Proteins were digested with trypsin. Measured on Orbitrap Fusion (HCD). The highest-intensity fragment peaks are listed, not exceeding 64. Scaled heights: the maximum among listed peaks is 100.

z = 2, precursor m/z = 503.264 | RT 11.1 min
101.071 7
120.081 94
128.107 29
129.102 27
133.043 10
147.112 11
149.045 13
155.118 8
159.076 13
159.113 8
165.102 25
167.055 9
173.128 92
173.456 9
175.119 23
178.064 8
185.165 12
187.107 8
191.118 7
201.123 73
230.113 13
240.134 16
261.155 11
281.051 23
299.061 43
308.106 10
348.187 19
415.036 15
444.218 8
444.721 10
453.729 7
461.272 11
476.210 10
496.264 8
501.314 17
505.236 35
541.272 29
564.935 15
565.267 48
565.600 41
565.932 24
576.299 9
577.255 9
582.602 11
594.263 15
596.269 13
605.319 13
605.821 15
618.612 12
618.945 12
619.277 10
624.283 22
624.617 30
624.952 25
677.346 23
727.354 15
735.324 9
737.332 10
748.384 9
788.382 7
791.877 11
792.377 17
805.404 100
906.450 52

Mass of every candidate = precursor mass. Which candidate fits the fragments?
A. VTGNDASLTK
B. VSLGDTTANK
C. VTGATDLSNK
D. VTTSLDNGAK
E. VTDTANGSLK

C, that is, VTGATDLSNK.

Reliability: near certain
Ions assigned: y1-H2O = 129.102; y1 = 147.112; a2 = 173.128; b2 = 201.123; int. TGA = 230.113; b3-H2O = 240.134; y2 = 261.155; y3 = 348.187; y9-H2O(2+) = 444.721; y9(2+) = 453.729; y4 = 461.272; y5 = 576.299; y6 = 677.346; b8-H2O = 727.354; y7 = 748.384; y8-NH3 = 788.382; y8 = 805.404; y9 = 906.450